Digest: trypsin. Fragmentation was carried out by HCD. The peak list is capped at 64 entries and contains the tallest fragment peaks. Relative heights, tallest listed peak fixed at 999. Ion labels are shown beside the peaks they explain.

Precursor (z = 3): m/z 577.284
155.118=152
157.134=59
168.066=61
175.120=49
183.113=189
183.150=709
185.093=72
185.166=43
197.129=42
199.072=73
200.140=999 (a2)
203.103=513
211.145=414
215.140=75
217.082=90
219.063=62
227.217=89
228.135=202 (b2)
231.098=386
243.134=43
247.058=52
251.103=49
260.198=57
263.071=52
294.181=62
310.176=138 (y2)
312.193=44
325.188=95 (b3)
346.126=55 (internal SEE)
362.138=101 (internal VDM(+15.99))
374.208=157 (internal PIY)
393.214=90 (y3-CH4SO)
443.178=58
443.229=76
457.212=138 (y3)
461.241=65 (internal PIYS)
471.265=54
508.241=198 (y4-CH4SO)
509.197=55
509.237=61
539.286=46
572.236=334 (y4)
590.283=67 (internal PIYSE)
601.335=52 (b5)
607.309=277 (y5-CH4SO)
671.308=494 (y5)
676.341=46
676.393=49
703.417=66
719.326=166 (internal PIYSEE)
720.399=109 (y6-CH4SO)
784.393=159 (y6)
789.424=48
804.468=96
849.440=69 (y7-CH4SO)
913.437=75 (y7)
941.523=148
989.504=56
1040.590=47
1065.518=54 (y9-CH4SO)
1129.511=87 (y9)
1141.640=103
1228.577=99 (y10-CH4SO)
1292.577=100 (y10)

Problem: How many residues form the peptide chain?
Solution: Residues: 14.

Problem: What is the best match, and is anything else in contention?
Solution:
1) NLPIYSEEIVDM(+15.99)YK [0.99]

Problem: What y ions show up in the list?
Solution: y2, y3, y4, y5, y6, y7, y9 and y10.

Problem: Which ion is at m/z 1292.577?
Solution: The peak at m/z 1292.577 is assigned to y10, which represents the last 10 residues (YSEEIVDMYK), charge 1+.

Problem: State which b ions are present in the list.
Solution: b2, b3 and b5.